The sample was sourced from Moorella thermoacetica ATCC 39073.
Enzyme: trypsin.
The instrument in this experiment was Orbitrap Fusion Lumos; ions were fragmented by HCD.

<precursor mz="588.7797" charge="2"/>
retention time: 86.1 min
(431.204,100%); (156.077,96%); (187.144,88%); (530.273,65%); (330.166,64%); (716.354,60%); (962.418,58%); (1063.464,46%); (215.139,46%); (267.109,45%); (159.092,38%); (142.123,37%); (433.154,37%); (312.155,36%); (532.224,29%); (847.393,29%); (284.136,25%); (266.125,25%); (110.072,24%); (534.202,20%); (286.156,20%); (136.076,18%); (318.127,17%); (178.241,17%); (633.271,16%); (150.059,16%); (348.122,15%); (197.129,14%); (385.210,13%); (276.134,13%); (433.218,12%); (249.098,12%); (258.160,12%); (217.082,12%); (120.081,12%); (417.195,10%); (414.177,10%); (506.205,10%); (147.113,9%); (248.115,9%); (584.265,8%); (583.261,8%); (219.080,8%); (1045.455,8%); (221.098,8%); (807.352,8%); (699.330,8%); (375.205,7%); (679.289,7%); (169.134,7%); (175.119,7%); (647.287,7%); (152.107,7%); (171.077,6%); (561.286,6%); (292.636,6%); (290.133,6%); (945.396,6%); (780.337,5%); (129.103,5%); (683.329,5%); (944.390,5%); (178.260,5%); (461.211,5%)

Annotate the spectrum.
  156.077 y1 +H
  284.136 y2 +Q
  431.204 y3 +F
  530.273 y4 +V
  716.354 y5 +W
  847.393 y6 +M
  962.418 y7 +D
  1063.464 y8 +T
  215.139 b2 +IT
  330.166 b3 +D
  461.211 b4 +M
  647.287 b5 +W
  266.125 y2-H2O
  267.109 y2-NH3
  414.177 y3-NH3
  699.330 y5-NH3
  945.396 y7-NH3
  1045.455 y8-H2O
  197.129 b2-H2O
  312.155 b3-H2O
  187.144 a2
  217.082 int TD
  258.160 int WV-CO
  276.134 int FQ
  286.156 int WV
  290.133 int MW-CO
  318.127 int MW
  348.122 int TDM
  375.205 int VFQ
  417.195 int MWV
  433.154 int DMW
  532.224 int DMWV
  534.202 int TDMW
  561.286 int WVFQ
  110.072 imm(H)
  120.081 imm(F)
  159.092 imm(W)

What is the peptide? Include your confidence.
ITDMWVFQH, 99%

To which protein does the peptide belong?
Acetyl-CoA carboxylase, biotin carboxyl carrier protein (Moth_1525, Q2RIA5), residues 312 to 320 (other genes whose proteins hold it: 1).

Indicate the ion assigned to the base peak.
For m/z 431.204, the assignment is y3: the last 3 residues (FQH), charge 1+.

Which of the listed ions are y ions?
y1, y2, y3, y4, y5, y6, y7 and y8.

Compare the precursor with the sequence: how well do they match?
Computed m/z 588.7790, giving +1.3 ppm error.